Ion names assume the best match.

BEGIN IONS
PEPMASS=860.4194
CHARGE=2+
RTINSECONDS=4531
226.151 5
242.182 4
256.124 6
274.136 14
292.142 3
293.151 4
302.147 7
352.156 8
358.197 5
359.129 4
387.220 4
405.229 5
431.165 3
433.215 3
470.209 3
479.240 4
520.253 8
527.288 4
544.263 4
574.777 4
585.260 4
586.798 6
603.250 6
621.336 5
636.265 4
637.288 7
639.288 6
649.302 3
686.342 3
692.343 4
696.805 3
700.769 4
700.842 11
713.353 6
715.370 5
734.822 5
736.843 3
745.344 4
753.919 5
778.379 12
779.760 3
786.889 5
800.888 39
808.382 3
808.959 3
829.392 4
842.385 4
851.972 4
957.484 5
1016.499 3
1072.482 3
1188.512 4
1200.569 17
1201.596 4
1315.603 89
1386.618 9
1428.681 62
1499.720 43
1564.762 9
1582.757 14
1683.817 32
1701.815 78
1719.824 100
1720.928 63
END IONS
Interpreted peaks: 292.14 y3, 405.23 y4, 520.25 y5, 226.15 b2, 527.29 b5, 713.35 b7, 957.48 b9, 479.24 b9(2+), 1200.57 b11, 1315.60 b12, 1428.68 b13, 1499.72 b14, 800.89 b15(2+), 274.14 y3-H2O, 387.22 y4-H2O, 745.34 y7-H2O, 649.30 b12-H2O(2+), 1582.76 b15-H2O, 1719.82 parent, 302.15 int(GPF), 359.13 int(GWD), 585.26 int(PGPFGE), 603.25 int(PFGWD)
Peptide call: KPGPFGEPFGWDLATT
Reliability: confident
PTMs: none
Share of listed intensity explained: 56%
Bond coverage: 9 of 15
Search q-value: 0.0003
Neutral mass: 1718.824 Da
Peptide ends: one end was not made by the enzyme
Residues whose order the peaks leave open: K1-P2, G3-F5, G6-E7, P8-F9, G10-W11

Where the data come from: Protease used: trypsin.